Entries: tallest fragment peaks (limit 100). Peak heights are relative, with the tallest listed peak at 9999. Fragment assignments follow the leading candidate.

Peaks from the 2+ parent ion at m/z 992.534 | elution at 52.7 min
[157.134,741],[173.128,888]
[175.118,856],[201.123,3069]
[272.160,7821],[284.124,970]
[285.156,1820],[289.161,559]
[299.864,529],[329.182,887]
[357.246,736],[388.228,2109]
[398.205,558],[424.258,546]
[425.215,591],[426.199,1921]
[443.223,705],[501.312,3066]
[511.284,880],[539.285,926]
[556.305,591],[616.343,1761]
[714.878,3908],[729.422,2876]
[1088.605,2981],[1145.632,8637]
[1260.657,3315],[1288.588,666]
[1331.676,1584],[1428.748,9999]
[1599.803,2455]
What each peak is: y1 = 175.118; y2 = 289.161; y3 = 388.228; y4 = 501.312; y5 = 616.343; y6 = 729.422; y9 = 1088.605; y10 = 1145.632; y11 = 1260.657; y12 = 1331.676; y13 = 1428.748; y13(2+) = 714.878; y15 = 1599.803; b2 = 201.123; b3 = 272.160; b6 = 556.305; b5-18 = 424.258; b6-17 = 539.285; a2 = 173.128; int(PAD) = 284.124; int(IGN) = 285.156
Proposed sequence: SLAIGNPADGPYVLDIVNR (secure)
Calculated mass: 1983.0425 Da; Share of listed intensity explained: 88%; Bonds covered: 14 of 18; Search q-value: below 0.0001; From protein: Threonine synthase (RAM_34305, A0A9R0P324); Protein positions: 311-329; Species: Amycolatopsis mediterranei; Residues whose order the peaks leave open: S1-L2, G5-N6, P11-V13

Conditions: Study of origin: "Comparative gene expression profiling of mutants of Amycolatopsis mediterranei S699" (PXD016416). Taxon: Amycolatopsis mediterranei S699. Proteolysis: trypsin. Instrument for these spectra: Q Exactive.